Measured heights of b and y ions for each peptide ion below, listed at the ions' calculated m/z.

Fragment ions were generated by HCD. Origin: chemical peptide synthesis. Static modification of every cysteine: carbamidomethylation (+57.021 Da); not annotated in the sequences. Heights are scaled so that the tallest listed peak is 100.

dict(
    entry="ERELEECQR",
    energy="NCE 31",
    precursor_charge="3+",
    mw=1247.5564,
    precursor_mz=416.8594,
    peaks={175.12: (39, "y1"), 208.10: (1, "b3^2"), 232.11: (6, "y3^2"), 286.15: (64, "b2"), 303.18: (43, "y2"), 415.19: (75, "b3"), 463.21: (100, "y3"), 528.28: (66, "b4"), 560.26: (2, "y8^2"), 592.25: (88, "y4"), 657.32: (41, "b5"), 721.29: (18, "y5"), 786.36: (8, "b6")}
)

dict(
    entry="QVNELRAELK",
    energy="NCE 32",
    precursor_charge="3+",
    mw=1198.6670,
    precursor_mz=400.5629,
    peaks={147.11: (100, "y1"), 228.13: (3, "b2"), 260.20: (83, "y2"), 308.69: (11, "y5^2"), 342.18: (1, "b3"), 365.23: (45, "y6^2"), 389.24: (2, "y3"), 429.76: (21, "y7^2"), 460.28: (9, "y4"), 470.75: (5, "b8^2"), 486.78: (64, "y8^2"), 527.29: (16, "b9^2"), 536.31: (9, "y9^2"), 584.30: (5, "b5"), 616.38: (8, "y5"), 729.46: (15, "y6"), 740.40: (1, "b6"), 811.44: (1, "b7"), 858.50: (6, "y7"), 972.55: (4, "y8")}
)

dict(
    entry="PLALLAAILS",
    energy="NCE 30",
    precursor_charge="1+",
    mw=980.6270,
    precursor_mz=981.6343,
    peaks={211.14: (39, "b2"), 282.18: (58, "b3"), 395.27: (93, "b4"), 508.35: (42, "b5"), 579.39: (60, "b6"), 650.42: (100, "b7"), 763.51: (24, "b8")}
)

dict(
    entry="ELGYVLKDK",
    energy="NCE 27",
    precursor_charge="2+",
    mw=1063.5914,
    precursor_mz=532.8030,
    peaks={147.11: (15, "y1"), 243.13: (31, "b2"), 262.14: (19, "y2"), 300.16: (10, "b3"), 301.70: (2, "y5^2"), 383.23: (7, "y6^2"), 390.23: (24, "y3"), 411.74: (38, "y7^2"), 463.22: (5, "b4"), 468.28: (35, "y8^2"), 503.32: (56, "y4"), 562.29: (4, "b5"), 602.39: (60, "y5"), 675.37: (1, "b6"), 765.45: (13, "y6"), 803.47: (1, "b7"), 822.47: (100, "y7"), 918.49: (9, "b8"), 935.56: (3, "y8")}
)

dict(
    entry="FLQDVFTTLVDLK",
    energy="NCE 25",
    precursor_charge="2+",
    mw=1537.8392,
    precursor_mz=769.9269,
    peaks={147.11: (6, "y1"), 260.20: (9, "y2"), 261.16: (28, "b2"), 375.22: (22, "y3"), 389.22: (23, "b3"), 474.29: (13, "y4"), 504.25: (23, "b4"), 587.38: (8, "y5"), 603.31: (26, "b5"), 639.85: (41, "y11^2"), 688.42: (16, "y6"), 696.39: (6, "y12^2"), 750.38: (7, "b6"), 789.47: (35, "y7"), 851.43: (2, "b7"), 936.54: (100, "y8"), 1035.61: (22, "y9"), 1065.56: (1, "b9"), 1150.64: (51, "y10"), 1164.63: (2, "b10"), 1278.69: (37, "y11")}
)

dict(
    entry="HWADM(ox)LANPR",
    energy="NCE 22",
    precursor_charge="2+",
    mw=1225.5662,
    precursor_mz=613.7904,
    peaks={175.12: (2, "y1"), 272.17: (18, "y2"), 324.15: (100, "b2"), 386.21: (11, "y3"), 395.18: (9, "b3"), 457.25: (7, "y4"), 510.21: (15, "b4"), 545.26: (48, "y9^2"), 570.34: (4, "y5"), 657.24: (3, "b5"), 717.37: (15, "y6"), 770.33: (3, "b6"), 832.40: (15, "y7"), 841.37: (6, "b7"), 903.44: (84, "y8"), 955.41: (11, "b8"), 1089.51: (32, "y9")}
)

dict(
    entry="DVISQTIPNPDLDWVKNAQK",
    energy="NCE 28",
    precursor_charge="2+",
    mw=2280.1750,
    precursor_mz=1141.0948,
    peaks={147.11: (1, "y1"), 215.10: (15, "b2"), 275.17: (5, "y2"), 328.19: (19, "b3"), 346.21: (4, "y3"), 415.22: (9, "b4"), 460.25: (12, "y4"), 543.28: (7, "b5"), 588.35: (18, "y5"), 644.33: (46, "b6"), 657.35: (1, "y11^2"), 687.41: (7, "y6"), 757.41: (16, "b7"), 762.89: (18, "y13^2"), 819.44: (8, "y14^2"), 854.46: (3, "b8"), 869.96: (3, "y15^2"), 873.49: (16, "y7"), 933.99: (3, "y16^2"), 968.49: (2, "b17^2"), 968.50: (2, "b9"), 977.51: (16, "y17^2"), 988.52: (6, "y8"), 1034.05: (5, "y18^2"), 1065.56: (5, "b10"), 1083.58: (3, "y19^2"), 1101.61: (12, "y9"), 1180.58: (1, "b11"), 1313.68: (19, "y11"), 1427.73: (4, "y12"), 1524.78: (100, "y13"), 1637.86: (3, "y14"), 1738.91: (3, "y15")}
)

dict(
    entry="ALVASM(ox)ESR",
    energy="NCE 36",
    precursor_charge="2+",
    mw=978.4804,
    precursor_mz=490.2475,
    peaks={175.12: (12, "y1"), 185.13: (100, "b2"), 262.15: (33, "y2"), 269.62: (1, "y4^2"), 284.20: (21, "b3"), 313.13: (7, "y5^2"), 348.65: (3, "y6^2"), 391.19: (11, "y3"), 538.23: (8, "y4"), 625.26: (56, "y5"), 696.30: (88, "y6"), 795.37: (42, "y7")}
)

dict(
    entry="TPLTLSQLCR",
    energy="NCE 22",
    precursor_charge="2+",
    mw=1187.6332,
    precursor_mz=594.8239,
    peaks={175.12: (11, "y1"), 199.11: (28, "b2"), 312.19: (46, "b3"), 335.15: (19, "y2"), 388.71: (3, "y6^2"), 413.24: (39, "b4"), 448.23: (15, "y3"), 495.77: (30, "y8^2"), 526.32: (24, "b5"), 544.30: (79, "y9^2"), 576.29: (25, "y4"), 613.36: (9, "b6"), 663.32: (100, "y5"), 741.41: (5, "b7"), 776.41: (68, "y6"), 877.46: (91, "y7"), 990.54: (44, "y8"), 1014.53: (7, "b9"), 1087.59: (3, "y9")}
)

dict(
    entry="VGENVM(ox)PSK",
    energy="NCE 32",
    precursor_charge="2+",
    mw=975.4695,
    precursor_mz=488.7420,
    peaks={147.11: (61, "y1"), 157.10: (45, "b2"), 286.14: (13, "b3"), 331.20: (75, "y3"), 400.18: (13, "b4"), 478.23: (41, "y4"), 577.30: (20, "y5"), 646.29: (13, "b6"), 691.34: (39, "y6"), 820.39: (27, "y7"), 877.41: (100, "y8")}
)

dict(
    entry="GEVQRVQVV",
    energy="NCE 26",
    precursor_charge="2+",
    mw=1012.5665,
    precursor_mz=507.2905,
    peaks={118.09: (17, "y1"), 187.07: (34, "b2"), 217.15: (40, "y2"), 285.65: (1, "b5^2"), 286.14: (13, "b3"), 335.19: (4, "b6^2"), 345.21: (4, "y3"), 399.22: (44, "b7^2"), 414.20: (2, "b4"), 414.26: (15, "y7^2"), 444.28: (2, "y4"), 448.75: (40, "b8^2"), 570.30: (15, "b5"), 600.38: (18, "y5"), 669.37: (29, "b6"), 728.44: (47, "y6"), 797.43: (100, "b7"), 827.51: (36, "y7"), 896.49: (32, "b8")}
)

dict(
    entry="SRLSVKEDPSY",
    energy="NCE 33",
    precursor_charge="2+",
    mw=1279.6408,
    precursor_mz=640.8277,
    peaks={182.08: (5, "y1"), 244.14: (4, "b2"), 269.11: (14, "y2"), 357.22: (1, "b3"), 366.17: (57, "y3"), 400.73: (4, "b7^2"), 444.26: (4, "b4"), 458.25: (23, "b8^2"), 481.19: (6, "y4"), 506.77: (14, "b9^2"), 543.32: (16, "b5"), 550.29: (19, "b10^2"), 671.42: (16, "b6"), 738.33: (4, "y6"), 800.46: (16, "b7"), 915.49: (100, "b8"), 924.43: (1, "y8"), 1037.52: (2, "y9"), 1099.57: (1, "b10")}
)

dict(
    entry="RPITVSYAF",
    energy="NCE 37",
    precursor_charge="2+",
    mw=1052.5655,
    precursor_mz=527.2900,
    peaks={166.09: (100, "y1"), 237.12: (24, "y2"), 254.16: (2, "b2"), 327.70: (3, "b6^2"), 367.25: (4, "b3"), 409.23: (1, "b7^2"), 468.29: (10, "b4"), 567.36: (15, "b5"), 654.39: (66, "b6"), 817.46: (64, "b7"), 888.49: (26, "b8")}
)